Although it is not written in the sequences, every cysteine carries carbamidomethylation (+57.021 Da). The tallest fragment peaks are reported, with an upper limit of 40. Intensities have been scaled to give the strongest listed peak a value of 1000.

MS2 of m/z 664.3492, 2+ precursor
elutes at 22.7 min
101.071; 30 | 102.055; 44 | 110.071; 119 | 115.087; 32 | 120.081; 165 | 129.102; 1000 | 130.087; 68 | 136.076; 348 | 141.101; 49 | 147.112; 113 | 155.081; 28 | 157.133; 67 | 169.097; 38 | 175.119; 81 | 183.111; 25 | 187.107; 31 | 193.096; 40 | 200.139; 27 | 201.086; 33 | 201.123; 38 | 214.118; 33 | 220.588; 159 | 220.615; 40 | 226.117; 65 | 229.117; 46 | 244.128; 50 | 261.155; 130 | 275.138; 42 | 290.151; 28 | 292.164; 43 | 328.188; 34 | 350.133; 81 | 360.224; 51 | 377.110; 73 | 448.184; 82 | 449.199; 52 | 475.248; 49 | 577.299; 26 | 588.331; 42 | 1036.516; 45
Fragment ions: [(147.112, "y1"), (261.155, "y2"), (360.224, "y3"), (475.248, "y4"), (588.331, "y5"), (1036.516, "y9"), (292.164, "b2"), (129.102, "y1-18"), (130.087, "y1-17"), (244.128, "y2-17"), (275.138, "b2-17"), (328.188, "int. VLD"), (350.133, "int. GYE"), (449.199, "int. GYEV"), (102.055, "imm(E)"), (136.076, "imm(Y)")]
Assignment: YKGYEVLDVNK, probability 0.99
Modifications: none | Calculated mass: 1326.6820 Da | Mass error: +1.4 ppm | Explained intensity: 62% | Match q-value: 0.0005 | Taxon: Plasmodium falciparum | Neutral mass: 1326.684 Da | Residues whose order the peaks leave open: Y1-K2, G3-V6

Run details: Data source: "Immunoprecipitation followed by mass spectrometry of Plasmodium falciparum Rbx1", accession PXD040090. The sample originates from Plasmodium falciparum 3D7. Digest: trypsin. Fragmentation: HCD; instrument: Q Exactive HF.